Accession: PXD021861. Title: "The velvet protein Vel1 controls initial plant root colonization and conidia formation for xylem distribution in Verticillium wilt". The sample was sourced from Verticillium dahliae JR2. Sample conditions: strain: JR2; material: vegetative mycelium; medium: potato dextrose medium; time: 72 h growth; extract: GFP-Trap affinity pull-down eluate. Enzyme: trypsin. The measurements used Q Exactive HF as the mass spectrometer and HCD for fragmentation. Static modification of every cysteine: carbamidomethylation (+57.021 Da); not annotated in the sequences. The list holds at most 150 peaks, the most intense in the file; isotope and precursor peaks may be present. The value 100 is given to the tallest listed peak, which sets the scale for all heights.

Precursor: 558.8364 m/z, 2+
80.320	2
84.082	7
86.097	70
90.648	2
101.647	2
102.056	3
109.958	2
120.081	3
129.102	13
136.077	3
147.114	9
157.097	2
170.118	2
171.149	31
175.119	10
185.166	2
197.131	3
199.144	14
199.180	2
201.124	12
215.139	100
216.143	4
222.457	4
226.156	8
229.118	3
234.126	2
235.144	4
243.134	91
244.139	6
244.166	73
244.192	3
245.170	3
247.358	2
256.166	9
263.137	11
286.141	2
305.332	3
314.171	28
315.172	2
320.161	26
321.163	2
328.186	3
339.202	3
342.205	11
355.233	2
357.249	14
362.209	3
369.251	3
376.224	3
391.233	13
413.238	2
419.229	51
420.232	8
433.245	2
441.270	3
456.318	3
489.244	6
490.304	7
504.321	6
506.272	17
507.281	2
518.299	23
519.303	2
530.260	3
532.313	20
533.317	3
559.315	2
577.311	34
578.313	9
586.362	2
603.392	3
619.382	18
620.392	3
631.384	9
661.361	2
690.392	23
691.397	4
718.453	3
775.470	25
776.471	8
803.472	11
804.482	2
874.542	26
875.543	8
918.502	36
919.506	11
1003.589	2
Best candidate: LEVGVYVIPK (confidence 99%)
Mods: none | Formula: C54H89N11O14 | Theoretical neutral mass: 1115.6590 Da | Precursor mass error: -0.7 ppm | Bonds covered: 9 of 9 | From protein: Adenosylhomocysteinase (BJF96_g5168, A0A2J8F7L7) | Position in protein: 396-405 | Order not shown by the fragments: none
Annotated peaks: imm K-NH3 (84.082), imm L/I (86.097), imm E (102.056), y1-H2O (129.102), imm Y (136.077), y1 (147.114), VG internal (157.097), EV-CO internal (201.124), a2 (215.139), a2 13C (216.143), y2-H2O (226.156), EV internal (229.118), VY-CO internal (235.144), b2 (243.134), b2 13C (244.139), y2 (244.166), y2 13C (245.170), VGV internal (256.166), VY internal (263.137), EVG internal (286.141), GVY internal (320.161), GVY internal 13C (321.163), b3 (342.205), y3 (357.249), VYV internal (362.209), YVI internal (376.224), VGVY internal (419.229), VGVY internal 13C (420.232), y4 (456.318), y5 (619.382), y5 13C (620.392), b6 (661.361), y6 (718.453), y7 (775.470), y7 13C (776.471), y8 (874.542), y8 13C (875.543), y9 (1003.589)